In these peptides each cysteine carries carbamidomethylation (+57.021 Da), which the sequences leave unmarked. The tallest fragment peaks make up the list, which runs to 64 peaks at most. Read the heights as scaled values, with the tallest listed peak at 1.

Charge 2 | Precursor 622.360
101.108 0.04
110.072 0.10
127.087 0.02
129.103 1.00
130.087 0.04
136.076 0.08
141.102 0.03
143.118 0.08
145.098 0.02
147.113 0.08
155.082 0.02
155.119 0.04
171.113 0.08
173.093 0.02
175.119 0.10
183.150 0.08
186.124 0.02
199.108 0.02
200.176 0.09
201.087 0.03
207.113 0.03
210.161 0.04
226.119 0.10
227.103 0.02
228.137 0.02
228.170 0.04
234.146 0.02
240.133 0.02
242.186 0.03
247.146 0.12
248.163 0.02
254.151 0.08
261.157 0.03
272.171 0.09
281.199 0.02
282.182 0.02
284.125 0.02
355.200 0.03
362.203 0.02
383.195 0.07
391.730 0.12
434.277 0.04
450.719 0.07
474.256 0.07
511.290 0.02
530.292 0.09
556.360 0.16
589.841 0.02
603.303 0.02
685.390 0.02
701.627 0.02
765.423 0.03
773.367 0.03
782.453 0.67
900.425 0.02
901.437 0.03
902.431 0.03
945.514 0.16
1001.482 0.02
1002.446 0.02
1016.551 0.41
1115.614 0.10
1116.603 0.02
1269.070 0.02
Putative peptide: KVAYPEGVKPR [almost certain]
Chemical formula: C57H94N16O15 | Matched intensity: 50% | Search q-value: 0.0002 | Protein match: Mannose-1-phosphate guanyltransferase (NCU03548, Q1K4M0) | Residues: 443-453
Annotated peaks: 175.12: y1 | 272.17: y2 | 556.36: y5 | 685.39: y6 | 782.45: y7 | 391.73: y7^2+ | 945.51: y8 | 1016.55: y9 | 1115.61: y10 | 228.17: b2 | 765.42: y7-17 | 210.16: b2-18 | 281.20: b3-18 | 282.18: b3-17 | 101.11: a1 | 200.18: a2 | 143.12: internal-VA-28 | 171.11: internal-VA | 199.11: internal-PE-28 | 227.10: internal-PE | 284.13: internal-PEG | 383.20: internal-PEGV | 511.29: internal-PEGVK | 136.08: imm Y

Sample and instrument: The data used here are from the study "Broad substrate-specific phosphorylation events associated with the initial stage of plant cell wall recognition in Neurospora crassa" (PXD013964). This sample is of Neurospora crassa origin. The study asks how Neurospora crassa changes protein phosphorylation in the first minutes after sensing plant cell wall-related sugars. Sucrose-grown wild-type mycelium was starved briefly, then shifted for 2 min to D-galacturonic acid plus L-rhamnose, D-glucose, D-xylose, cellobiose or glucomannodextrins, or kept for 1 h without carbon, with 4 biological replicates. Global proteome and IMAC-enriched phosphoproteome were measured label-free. Proteolysis was carried out with trypsin. The spectra were recorded on Q Exactive.